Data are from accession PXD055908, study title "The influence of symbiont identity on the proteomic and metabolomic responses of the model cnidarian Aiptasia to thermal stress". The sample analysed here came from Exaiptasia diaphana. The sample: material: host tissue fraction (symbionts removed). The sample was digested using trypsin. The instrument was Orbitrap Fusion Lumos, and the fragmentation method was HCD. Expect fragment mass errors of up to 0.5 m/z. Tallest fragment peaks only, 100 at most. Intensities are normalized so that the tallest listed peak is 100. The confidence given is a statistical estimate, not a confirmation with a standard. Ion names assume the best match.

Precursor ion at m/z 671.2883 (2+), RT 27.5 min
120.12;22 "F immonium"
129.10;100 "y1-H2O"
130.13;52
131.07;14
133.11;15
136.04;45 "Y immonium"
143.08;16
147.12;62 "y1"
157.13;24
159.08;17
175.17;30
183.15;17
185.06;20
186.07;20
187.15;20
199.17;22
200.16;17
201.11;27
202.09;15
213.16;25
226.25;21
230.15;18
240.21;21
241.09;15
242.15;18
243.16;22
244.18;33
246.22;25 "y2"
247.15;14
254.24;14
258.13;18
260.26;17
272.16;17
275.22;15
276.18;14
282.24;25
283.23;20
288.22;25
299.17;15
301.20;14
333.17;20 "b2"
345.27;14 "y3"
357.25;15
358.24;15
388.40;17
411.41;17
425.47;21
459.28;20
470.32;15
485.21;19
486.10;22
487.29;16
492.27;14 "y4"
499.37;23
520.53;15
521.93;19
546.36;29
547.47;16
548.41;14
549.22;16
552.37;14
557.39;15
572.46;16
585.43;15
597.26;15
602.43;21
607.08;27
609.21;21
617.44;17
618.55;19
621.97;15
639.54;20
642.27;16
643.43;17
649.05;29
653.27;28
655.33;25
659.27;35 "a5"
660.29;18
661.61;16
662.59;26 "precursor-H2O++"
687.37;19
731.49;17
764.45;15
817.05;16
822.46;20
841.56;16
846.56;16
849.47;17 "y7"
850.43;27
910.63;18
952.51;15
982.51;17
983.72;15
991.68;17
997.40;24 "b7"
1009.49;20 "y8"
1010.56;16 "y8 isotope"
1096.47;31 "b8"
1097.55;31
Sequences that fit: {"(cam)-C(cam)DC(cam)GHYFVVK": "likely", "C(cam)DC(cam)GH(cam)YFVVK": "long shot"}
Positional isomers that this scan does not fully resolve.